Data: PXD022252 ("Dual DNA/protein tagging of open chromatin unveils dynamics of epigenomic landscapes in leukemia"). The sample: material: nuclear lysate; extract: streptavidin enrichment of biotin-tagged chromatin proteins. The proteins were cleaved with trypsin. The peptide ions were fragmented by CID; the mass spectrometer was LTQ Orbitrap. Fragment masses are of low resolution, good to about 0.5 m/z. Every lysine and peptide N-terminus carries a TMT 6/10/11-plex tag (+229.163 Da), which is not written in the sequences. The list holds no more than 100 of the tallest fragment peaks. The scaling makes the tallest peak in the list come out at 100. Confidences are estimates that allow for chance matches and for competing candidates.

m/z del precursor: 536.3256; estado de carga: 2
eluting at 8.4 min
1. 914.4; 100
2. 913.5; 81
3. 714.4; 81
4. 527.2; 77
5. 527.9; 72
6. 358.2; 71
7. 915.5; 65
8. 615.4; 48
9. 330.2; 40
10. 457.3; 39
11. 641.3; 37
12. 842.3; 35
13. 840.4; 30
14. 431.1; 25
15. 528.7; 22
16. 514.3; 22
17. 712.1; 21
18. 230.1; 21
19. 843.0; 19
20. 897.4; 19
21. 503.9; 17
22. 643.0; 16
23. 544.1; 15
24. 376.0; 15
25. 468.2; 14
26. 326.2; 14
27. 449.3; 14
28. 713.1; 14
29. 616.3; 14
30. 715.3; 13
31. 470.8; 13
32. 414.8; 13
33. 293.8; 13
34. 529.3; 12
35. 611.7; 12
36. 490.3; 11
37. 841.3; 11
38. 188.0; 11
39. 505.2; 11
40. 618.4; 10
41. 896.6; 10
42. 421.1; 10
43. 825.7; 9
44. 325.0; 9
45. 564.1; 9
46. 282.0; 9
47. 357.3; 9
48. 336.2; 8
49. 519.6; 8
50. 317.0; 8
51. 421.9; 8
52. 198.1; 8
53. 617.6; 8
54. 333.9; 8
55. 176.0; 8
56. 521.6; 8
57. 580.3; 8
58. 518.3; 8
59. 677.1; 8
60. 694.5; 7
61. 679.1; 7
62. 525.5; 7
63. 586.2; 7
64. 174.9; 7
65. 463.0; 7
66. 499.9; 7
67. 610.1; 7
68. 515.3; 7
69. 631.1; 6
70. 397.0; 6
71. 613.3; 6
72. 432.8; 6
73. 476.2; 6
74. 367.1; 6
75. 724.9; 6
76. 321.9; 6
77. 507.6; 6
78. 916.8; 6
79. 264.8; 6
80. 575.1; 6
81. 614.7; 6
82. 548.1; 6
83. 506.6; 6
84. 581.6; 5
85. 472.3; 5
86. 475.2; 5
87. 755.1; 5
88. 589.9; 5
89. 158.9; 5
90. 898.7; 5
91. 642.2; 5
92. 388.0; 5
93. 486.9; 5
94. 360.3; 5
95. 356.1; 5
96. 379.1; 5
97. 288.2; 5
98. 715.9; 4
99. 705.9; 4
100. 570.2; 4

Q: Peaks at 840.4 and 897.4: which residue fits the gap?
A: The residue matching the gap of 57.0 is glycine (G), residue mass 57.0.

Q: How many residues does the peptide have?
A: A total of 8 residues.

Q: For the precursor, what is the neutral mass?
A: 1070.637 Da, where the mass equals 2 times (m/z − 1.00728).

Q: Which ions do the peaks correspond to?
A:
mz,ion
174.9,y1
360.3,y3
431.1,y4
544.1,y5
615.4,y6
714.4,y7
358.2,b1
457.3,b2
641.3,b4
840.4,b6
897.4,b7
330.2,a1
527.2,parent-H2O 2+
616.3,y6 isotope
642.2,b4 isotope
715.3,y7 isotope
841.3,b6 isotope

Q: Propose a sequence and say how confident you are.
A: QVALAQGR (confidence 99%)